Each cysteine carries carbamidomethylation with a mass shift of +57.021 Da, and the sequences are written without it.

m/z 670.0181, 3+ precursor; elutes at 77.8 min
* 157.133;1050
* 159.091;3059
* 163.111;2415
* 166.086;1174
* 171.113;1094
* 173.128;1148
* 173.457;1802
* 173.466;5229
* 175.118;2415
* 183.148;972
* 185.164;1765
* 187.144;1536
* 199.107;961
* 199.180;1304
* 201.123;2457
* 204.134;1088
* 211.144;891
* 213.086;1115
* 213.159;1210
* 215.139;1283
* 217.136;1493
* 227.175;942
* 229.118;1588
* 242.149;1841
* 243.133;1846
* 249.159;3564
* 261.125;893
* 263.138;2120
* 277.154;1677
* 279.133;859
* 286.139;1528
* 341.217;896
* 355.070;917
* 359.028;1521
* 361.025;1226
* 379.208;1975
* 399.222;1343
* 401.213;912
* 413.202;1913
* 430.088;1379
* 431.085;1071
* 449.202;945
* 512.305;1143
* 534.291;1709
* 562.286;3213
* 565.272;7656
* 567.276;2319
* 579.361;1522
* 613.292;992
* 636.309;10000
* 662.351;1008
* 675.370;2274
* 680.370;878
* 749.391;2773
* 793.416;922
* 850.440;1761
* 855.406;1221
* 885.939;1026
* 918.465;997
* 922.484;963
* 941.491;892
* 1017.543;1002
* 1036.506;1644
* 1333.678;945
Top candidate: IYDGIIPTVDATIAGEFGR (confidence 99%)
Modifications: none
Calculated monoisotopic mass: 2007.0313 Da
Precursor error: +0.6 ppm
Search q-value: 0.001
Cleavage: one end was not made by the enzyme
Residues whose order the peaks leave open: I1-Y2, D3-G4, P7-V9, D10-A11, G15-E16, F17-G18
Fragment assignments:
  636.31 y6
  565.27 y5
  249.16 a2
  562.29 b5
  749.39 y7
  175.12 y1
  675.37 b6
  379.21 y3
  413.20 internal PTVD
  242.15 internal IAG
  850.44 y8
  534.29 a5
  277.15 b2
  1036.51 y10
  286.14 internal DGI
  399.22 internal DGII
  449.20 b4
  1333.68 y13

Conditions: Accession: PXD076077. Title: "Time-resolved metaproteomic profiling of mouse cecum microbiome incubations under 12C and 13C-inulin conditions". Digest: trypsin. Which instrument and fragmentation? Orbitrap Fusion and HCD.